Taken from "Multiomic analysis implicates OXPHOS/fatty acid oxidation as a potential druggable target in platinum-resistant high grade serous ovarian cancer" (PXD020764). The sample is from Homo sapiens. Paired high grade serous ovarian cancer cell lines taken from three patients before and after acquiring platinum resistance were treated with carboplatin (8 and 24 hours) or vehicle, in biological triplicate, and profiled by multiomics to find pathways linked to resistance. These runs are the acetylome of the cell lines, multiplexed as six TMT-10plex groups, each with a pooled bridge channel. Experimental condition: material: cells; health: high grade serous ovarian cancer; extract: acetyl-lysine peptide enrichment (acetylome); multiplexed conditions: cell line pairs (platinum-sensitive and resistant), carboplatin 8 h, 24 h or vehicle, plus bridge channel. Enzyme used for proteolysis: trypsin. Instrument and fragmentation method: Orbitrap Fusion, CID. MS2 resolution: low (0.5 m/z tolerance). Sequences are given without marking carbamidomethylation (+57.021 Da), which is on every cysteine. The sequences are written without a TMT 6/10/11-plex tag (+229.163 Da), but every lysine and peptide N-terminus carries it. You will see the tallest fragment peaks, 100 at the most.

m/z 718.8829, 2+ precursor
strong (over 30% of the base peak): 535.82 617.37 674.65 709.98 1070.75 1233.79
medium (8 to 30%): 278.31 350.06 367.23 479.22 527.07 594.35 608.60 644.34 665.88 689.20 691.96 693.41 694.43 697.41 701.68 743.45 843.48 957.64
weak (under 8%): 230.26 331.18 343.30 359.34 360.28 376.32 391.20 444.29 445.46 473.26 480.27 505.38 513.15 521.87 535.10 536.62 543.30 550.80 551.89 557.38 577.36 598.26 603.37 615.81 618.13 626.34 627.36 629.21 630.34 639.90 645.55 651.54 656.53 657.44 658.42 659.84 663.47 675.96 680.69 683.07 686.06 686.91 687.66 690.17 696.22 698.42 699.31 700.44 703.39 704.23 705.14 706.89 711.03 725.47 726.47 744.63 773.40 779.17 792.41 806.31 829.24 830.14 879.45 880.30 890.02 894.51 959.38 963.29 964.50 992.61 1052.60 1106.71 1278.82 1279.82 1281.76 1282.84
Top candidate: LSLDGQNIYNA (confident, 99%)
Modified residues: only the fixed ones
Calculated mass: 1435.7510 Da
Mass error: +0.2 ppm
Organism: Homo sapiens
What each peak is: 367.23 y3 | 594.35 y5 | 894.51 y8 | 343.30 b1 | 658.42 b4 | 843.48 b6 | 957.64 b7 | 1070.75 b8 | 1233.79 b9 | 577.36 y5-NH3 | 697.41 b5-H2O | 1052.60 b8-H2O | 709.98 precursor-H2O++ | 698.42 b5-H2O isotope